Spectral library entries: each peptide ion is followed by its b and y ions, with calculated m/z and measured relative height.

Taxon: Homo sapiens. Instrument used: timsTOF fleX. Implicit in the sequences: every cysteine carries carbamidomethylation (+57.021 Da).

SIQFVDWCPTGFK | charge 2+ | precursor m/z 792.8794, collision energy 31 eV
201.123: 32 "b2"; 294.181: 103 "y2"; 329.182: 577 "b3"; 351.203: 152 "y3"; 452.250: 56 "y4"
476.250: 623 "b4"; 549.303: 699 "y5"; 575.319: 842 "b5"; 690.346: 249 "b6"; 709.334: 718 "y6"
876.425: 208 "b7"; 895.413: 528 "y7"; 1010.440: 999 "y8"; 1036.456: 234 "b8"; 1109.508: 559 "y9"
1133.508: 32 "b9"; 1234.556: 22 "b10"; 1256.577: 340 "y10"; 1291.578: 30 "b11"; 1384.635: 84 "y11"
1438.646: 34 "b12"

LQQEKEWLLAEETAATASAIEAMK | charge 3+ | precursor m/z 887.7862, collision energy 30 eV
478.233: 440 "y4"; 528.280: 525 "b8++"; 584.822: 508 "b9++"; 591.317: 367 "y5"; 620.340: 406 "b10++"
662.354: 604 "y6"; 684.862: 553 "b11++"; 749.383: 356 "b12++"; 749.386: 485 "y7"; 799.907: 598 "b13++"
820.423: 570 "y8"; 835.425: 875 "b14++"; 870.944: 999 "b15++"; 921.468: 977 "b16++"; 921.471: 559 "y9"
956.986: 384 "b17++"; 992.508: 536 "y10"; 1000.502: 395 "b18++"; 1055.552: 344 "b8"; 1092.563: 56 "b20++"
1146.575: 51 "y21++"; 1157.084: 339 "b21++"; 1168.636: 293 "b9"; 1258.123: 638 "b23++"; 1293.635: 293 "y13"
1368.716: 192 "b11"

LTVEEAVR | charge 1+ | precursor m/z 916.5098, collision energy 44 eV
345.224: 480 "y3"; 474.267: 310 "y4"; 572.293: 679 "b5"; 603.310: 759 "y5"; 742.398: 999 "b7"

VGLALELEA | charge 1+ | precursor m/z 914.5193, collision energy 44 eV
270.181: 533 "b3"; 341.218: 443 "b4"; 454.302: 917 "b5"; 461.224: 616 "y4"; 574.308: 428 "y5"
583.345: 939 "b6"; 645.345: 255 "y6"; 696.429: 871 "b7"; 758.429: 601 "y7"; 815.451: 360 "y8"
825.472: 999 "b8"

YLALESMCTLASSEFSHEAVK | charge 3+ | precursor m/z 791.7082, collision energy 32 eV
277.155: 523 "b2"; 317.218: 91 "y3"; 335.680: 124 "y6++"; 348.192: 446 "b3"; 446.261: 102 "y4"
461.276: 394 "b4"; 560.767: 59 "y10++"; 583.320: 41 "y5"; 590.318: 274 "b5"; 596.286: 125 "y11++"
652.828: 32 "y12++"; 670.352: 122 "y6"; 677.350: 67 "b6"; 703.352: 127 "y13++"; 783.367: 158 "y14++"
808.391: 89 "b7"; 817.420: 14 "y7"; 848.887: 113 "y15++"; 892.403: 303 "y16++"; 946.463: 76 "y8"
956.924: 762 "y17++"; 1013.466: 381 "y18++"; 1033.495: 69 "y9"; 1048.985: 999 "y19++"; 1069.469: 25 "b9"
1105.527: 143 "y20++"; 1114.006: 111 "b20++"; 1120.527: 34 "y10"; 1182.553: 30 "b10"; 1191.564: 83 "y11"
1253.590: 99 "b11"; 1304.648: 30 "y12"; 1405.696: 62 "y13"; 1565.726: 41 "y14"

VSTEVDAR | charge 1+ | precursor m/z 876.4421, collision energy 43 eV
361.183: 942 "y3"; 417.198: 829 "b4"; 460.251: 715 "y4"; 516.266: 919 "b5"; 702.330: 613 "b7"
777.374: 999 "y7"

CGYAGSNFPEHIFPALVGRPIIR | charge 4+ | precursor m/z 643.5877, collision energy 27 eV
381.123: 411 "b3"; 452.160: 193 "b4"; 509.181: 459 "b5"; 546.356: 999 "y10++"; 619.890: 774 "y11++"
667.285: 588 "b12++"; 676.432: 532 "y12++"; 744.962: 588 "y13++"; 857.325: 516 "b8"; 858.009: 435 "y15++"
881.406: 830 "b16++"

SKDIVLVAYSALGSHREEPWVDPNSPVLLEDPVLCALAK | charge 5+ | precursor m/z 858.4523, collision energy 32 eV
331.161: 530 "b3"; 331.234: 608 "y3"; 387.731: 791 "y7++"; 402.271: 78 "y4"; 436.257: 530 "y8++"
493.771: 478 "y9++"; 543.314: 660 "b5"; 562.302: 382 "y5"; 614.834: 582 "y11++"; 656.398: 191 "b6"
671.376: 695 "y12++"; 675.386: 851 "y6"; 755.466: 443 "b7"; 769.437: 851 "y14++"; 774.454: 504 "y7"
871.507: 999 "y8"; 918.500: 660 "y17++"; 978.513: 730 "b18++"; 986.534: 408 "y9"; 989.567: 287 "b9"
1115.577: 530 "y10"; 1169.613: 660 "b21++"; 1227.127: 200 "b22++"; 1228.661: 443 "y11"; 1260.720: 156 "b12"
1474.251: 704 "b27++"; 1530.793: 452 "b28++"

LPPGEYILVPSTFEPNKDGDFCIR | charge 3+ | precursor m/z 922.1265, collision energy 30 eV
494.261: 831 "b5"; 657.324: 775 "b6"; 767.350: 674 "y6"; 770.408: 460 "b7"; 891.909: 471 "y15++"
941.444: 258 "y16++"; 982.561: 853 "b9"; 1277.618: 999 "y22++"

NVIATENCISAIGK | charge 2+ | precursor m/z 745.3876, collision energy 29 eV
204.134: 656 "y2"; 327.203: 453 "b3"; 388.255: 507 "y4"; 398.240: 999 "b4"; 475.287: 429 "y5"
499.287: 343 "b5"; 588.372: 359 "y6"; 628.330: 429 "b6"; 748.402: 156 "y7"; 862.445: 492 "y8"
902.404: 70 "b8"; 991.488: 507 "y9"; 1092.535: 445 "y10"; 1163.573: 250 "y11"; 1173.557: 312 "b11"
1276.657: 445 "y12"; 1286.641: 718 "b12"

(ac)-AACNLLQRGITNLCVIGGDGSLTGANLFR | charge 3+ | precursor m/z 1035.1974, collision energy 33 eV
677.373: 640 "y6"; 689.360: 213 "y14++"; 778.421: 407 "y7"; 863.940: 504 "b15++"; 891.505: 223 "y8"
920.482: 999 "b16++"; 948.993: 699 "b17++"; 1035.017: 892 "b19++"; 1035.558: 941 "y10"; 1163.586: 495 "b22++"
1207.607: 514 "y12"; 1214.110: 601 "b23++"; 1240.647: 466 "b11"; 1242.620: 446 "b24++"; 1264.628: 340 "y13"
1266.671: 369 "y24++"; 1335.160: 679 "b26++"; 1377.712: 495 "y14"; 1391.702: 679 "b27++"

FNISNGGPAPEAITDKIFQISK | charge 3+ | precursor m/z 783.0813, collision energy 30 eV
262.119: 939 "b2"; 375.203: 485 "b3"; 462.235: 522 "b4"; 576.278: 522 "b5"; 622.356: 373 "y5"
633.299: 626 "b6"; 690.321: 171 "b7"; 735.440: 253 "y6"; 745.417: 567 "y13++"; 829.462: 544 "y15++"
857.972: 574 "y16++"; 858.410: 537 "b9"; 863.535: 82 "y7"; 886.483: 999 "y17++"; 943.505: 410 "y18++"
987.021: 492 "y19++"; 1043.563: 537 "y20++"; 1079.609: 395 "y9"; 1100.584: 320 "y21++"; 1155.543: 298 "b12"

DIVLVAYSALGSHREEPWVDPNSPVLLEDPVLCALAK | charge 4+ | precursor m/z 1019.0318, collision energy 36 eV
328.187: 744 "b3"; 402.271: 694 "y4"; 436.257: 864 "y8++"; 558.292: 836 "y10++"; 562.302: 319 "y5"
614.834: 446 "y11++"; 671.376: 680 "y12++"; 675.386: 517 "y6"; 774.440: 354 "b7"; 870.949: 567 "b16++"
871.507: 475 "y8"; 986.534: 283 "y9"; 1012.515: 475 "b18++"; 1062.050: 999 "b19++"; 1115.577: 255 "y10"
1119.563: 439 "b20++"; 1225.111: 559 "b22++"; 1228.661: 369 "y11"; 1268.627: 376 "b23++"; 1366.688: 390 "b25++"
1423.230: 220 "b26++"